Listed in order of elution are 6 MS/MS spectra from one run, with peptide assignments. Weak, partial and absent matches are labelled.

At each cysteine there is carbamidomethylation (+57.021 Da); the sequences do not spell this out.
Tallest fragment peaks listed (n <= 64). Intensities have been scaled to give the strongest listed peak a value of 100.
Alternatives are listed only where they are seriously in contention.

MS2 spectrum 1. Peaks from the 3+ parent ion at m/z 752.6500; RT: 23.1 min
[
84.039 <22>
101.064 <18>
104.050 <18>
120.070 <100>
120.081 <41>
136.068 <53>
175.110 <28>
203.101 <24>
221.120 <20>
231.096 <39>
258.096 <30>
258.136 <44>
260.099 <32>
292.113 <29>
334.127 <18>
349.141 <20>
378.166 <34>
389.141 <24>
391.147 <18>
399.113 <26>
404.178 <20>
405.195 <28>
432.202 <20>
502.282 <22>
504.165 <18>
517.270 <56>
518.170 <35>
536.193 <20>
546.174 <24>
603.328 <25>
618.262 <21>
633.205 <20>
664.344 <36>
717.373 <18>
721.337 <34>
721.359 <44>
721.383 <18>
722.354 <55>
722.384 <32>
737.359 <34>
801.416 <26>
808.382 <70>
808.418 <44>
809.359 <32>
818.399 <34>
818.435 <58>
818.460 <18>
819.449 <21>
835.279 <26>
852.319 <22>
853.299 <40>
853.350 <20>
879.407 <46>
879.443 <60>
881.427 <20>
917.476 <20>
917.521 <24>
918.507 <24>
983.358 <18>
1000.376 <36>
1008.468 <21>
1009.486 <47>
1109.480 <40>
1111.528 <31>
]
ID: MEENYDAFFTEASGFLNDR
Confidence: 0.85
Modified residues: none
Elemental formula: C99H138N24O35S
Share of listed intensity explained: 27%
Fragment assignments: 104.050 M immonium, 120.081 F immonium, 378.166 int FTE, 504.165 b4, 517.270 y4, 536.193 int EENY, 664.344 y5, 721.359 y6, 808.382 y7, 835.279 b7-H2O, 853.299 b7, 879.443 y8, 983.358 b8-NH3, 1000.376 b8, 1008.468 y9

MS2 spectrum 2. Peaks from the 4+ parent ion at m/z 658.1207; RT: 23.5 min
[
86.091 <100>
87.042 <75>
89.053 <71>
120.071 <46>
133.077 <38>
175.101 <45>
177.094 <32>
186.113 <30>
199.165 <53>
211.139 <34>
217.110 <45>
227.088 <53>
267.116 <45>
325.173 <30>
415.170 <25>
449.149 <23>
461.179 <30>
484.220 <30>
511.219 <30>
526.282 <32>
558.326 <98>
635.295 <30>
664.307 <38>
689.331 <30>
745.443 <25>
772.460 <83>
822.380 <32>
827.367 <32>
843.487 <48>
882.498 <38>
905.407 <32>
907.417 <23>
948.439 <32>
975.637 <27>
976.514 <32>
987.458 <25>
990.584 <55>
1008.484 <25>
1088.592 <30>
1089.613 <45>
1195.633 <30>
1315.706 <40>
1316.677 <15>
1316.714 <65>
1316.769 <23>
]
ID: LLPTTHLLTPNLPEVFALTGVQVR
Confidence: 0.60
Fragment assignments: 558.326 y5, 772.460 y7, 990.584 b9

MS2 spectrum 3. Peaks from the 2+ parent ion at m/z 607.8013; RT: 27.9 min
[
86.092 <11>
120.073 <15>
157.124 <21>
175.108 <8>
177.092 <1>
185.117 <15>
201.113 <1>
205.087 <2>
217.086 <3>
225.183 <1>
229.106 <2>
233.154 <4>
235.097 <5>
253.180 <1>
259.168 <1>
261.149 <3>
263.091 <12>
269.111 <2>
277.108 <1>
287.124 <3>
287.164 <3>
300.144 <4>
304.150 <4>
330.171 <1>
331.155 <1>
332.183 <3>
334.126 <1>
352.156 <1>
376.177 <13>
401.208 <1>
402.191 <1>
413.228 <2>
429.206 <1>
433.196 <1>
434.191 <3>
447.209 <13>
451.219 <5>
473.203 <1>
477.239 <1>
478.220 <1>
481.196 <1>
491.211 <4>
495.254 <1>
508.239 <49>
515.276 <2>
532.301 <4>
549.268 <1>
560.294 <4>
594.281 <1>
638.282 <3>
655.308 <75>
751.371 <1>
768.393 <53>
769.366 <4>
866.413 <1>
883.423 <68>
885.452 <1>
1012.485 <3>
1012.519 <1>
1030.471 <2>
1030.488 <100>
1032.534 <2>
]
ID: ALFDLFGFER
Confidence: 0.90
Modified residues: none
Elemental formula: C59H83N13O15
Share of listed intensity explained: 55%
Fragment assignments: 429.206 b4-H2O, 638.282 y5-NH3, 655.308 y5, 751.371 y6-NH3, 768.393 y6, 866.413 y7-NH3, 883.423 y7, 1012.485 y8-H2O, 1030.488 y8

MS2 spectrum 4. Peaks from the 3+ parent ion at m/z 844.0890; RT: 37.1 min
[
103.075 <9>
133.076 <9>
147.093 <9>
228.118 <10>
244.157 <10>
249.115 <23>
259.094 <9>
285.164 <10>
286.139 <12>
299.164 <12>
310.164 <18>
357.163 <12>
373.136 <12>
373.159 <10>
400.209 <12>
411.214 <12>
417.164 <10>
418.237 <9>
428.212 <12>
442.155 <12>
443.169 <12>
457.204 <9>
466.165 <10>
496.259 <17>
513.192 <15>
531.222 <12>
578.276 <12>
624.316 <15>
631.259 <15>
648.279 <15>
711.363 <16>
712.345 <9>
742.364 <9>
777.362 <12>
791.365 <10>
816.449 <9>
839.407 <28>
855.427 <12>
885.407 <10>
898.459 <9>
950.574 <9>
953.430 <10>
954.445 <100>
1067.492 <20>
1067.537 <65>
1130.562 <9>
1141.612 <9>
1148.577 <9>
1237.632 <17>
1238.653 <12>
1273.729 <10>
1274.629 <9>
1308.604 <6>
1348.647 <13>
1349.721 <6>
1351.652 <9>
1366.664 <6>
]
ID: EFNSAVFTGLVQGIIDQSQSVYK
Confidence: 0.60
Fragment assignments: 411.214 y7-H2O++, 531.222 b5-H2O, 711.363 y6, 953.430 b9, 954.445 y8, 1067.537 y9, 1237.632 y11

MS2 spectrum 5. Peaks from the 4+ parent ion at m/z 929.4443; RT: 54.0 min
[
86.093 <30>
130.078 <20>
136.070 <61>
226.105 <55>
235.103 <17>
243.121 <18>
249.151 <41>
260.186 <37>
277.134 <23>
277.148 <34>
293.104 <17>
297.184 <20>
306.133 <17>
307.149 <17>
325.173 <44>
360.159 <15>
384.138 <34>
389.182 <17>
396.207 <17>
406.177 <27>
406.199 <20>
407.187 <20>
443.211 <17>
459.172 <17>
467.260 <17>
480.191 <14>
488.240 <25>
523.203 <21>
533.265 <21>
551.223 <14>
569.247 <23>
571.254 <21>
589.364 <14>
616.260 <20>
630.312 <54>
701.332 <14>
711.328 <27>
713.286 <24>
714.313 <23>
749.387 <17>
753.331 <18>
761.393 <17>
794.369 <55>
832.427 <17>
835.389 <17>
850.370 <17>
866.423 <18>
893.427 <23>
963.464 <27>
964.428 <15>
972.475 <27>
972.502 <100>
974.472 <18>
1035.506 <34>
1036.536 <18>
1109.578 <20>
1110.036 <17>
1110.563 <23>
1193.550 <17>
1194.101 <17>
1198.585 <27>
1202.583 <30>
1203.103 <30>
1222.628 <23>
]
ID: YLEYPQVAAYLGQDGTNAVEFYLHPNGDITDLK
Confidence: 0.90
Modified residues: none
Elemental formula: C170H248N40O54
Share of listed intensity explained: 28%
Fragment assignments: 389.182 int YPQ, 406.199 b3, 467.260 int PQVAA, 589.364 y5, 761.393 y7, 794.369 b6, 893.427 b7, 972.502 y9, 974.472 y27+++, 1035.506 b9, 1109.578 y10, 1110.036 y20++, 1193.550 y22-H2O++, 1198.585 b10, 1202.583 y22++, 1222.628 y11

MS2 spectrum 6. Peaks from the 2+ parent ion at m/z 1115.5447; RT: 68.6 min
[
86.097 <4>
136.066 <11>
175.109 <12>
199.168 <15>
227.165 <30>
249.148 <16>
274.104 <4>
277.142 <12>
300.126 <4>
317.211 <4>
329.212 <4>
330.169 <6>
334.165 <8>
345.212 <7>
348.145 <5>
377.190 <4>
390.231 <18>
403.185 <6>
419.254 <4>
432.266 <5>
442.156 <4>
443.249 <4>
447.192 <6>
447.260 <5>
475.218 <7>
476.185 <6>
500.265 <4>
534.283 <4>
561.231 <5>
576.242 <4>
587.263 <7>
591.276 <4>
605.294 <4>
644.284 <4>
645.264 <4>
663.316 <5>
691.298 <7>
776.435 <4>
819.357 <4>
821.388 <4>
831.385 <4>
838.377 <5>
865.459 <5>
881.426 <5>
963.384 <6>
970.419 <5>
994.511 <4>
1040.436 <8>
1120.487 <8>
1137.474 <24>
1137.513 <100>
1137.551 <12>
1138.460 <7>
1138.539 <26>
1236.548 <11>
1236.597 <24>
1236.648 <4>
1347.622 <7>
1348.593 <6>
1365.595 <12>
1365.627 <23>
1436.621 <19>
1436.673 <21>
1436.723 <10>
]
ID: IIYLGSFAEVPAMFNTWDR
Confidence: 0.90
Modified residues: none
Elemental formula: C105H152N24O28S
Share of listed intensity explained: 36%
Fragment assignments: 86.097 L/I immonium, 390.231 b3, 447.260 int IYLG, 776.435 b7-H2O, 838.377 y6, 994.511 b9, 1120.487 y9-NH3, 1137.513 y9, 1236.597 y10, 1347.622 y11-H2O, 1348.593 y11-NH3, 1365.627 y11, 1436.673 y12

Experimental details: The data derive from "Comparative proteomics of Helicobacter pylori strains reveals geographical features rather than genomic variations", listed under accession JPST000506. Experimental condition: organism: Helicobacter pylori. Digest: trypsin.